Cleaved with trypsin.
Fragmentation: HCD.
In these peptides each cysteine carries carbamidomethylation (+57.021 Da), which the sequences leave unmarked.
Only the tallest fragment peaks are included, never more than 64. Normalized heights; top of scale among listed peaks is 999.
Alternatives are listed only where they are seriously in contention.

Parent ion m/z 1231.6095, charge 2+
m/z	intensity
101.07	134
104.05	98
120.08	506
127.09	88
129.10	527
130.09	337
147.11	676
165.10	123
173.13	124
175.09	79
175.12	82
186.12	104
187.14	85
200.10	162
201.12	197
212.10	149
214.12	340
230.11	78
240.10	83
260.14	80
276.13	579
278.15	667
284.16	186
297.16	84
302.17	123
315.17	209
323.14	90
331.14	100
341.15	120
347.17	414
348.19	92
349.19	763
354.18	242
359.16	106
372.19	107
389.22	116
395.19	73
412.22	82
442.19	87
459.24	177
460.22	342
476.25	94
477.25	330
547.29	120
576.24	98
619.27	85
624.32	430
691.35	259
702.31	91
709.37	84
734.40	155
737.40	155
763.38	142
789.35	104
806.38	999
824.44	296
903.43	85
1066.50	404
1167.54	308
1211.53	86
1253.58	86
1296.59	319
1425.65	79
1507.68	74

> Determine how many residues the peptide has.
It contains 21 residues.

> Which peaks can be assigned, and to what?
m/z 101.07: immonium Q
m/z 104.05: immonium M
m/z 120.08: immonium F
m/z 129.10: y1-H2O
m/z 130.09: y1-NH3
m/z 147.11: y1
m/z 173.13: internal-VT-CO
m/z 186.12: a2
m/z 200.10: internal-QA
m/z 201.12: internal-VT
m/z 212.10: internal-QT-H2O
m/z 214.12: b2
m/z 230.11: internal-QT
m/z 260.14: y2-H2O
m/z 276.13: internal-FQ
m/z 278.15: y2
m/z 284.16: internal-TIS-H2O
m/z 297.16: b3-H2O
m/z 302.17: internal-TIS
m/z 315.17: b3
m/z 331.14: internal-QAM
m/z 341.15: internal-TEQ-H2O
m/z 347.17: internal-FQA
m/z 348.19: internal-SLF
m/z 349.19: y3
m/z 354.18: b4-H2O
m/z 359.16: internal-TEQ
m/z 372.19: b4
m/z 389.22: internal-LFQ
m/z 459.24: y4-H2O
m/z 460.22: y4-NH3
m/z 476.25: internal-SLFQ
m/z 477.25: y4
m/z 619.27: internal-PYTEQ
m/z 624.32: y5
m/z 691.35: b6
m/z 737.40: y6
m/z 789.35: b7-NH3
m/z 806.38: b7
m/z 824.44: y7
m/z 903.43: b8
m/z 1066.50: b9
m/z 1167.54: b10
m/z 1296.59: b11
m/z 1507.68: b13-H2O

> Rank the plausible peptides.
* [Carbamyl]-AVTGYRDPYTEQTISLFQAMK [firm, 99%]

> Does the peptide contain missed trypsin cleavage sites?
Yes; the enzyme missed 1, after R6.

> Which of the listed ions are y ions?
y1, y2, y3, y4, y5, y6 and y7.

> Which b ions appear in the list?
b2, b3, b4, b6, b7, b8, b9, b10 and b11.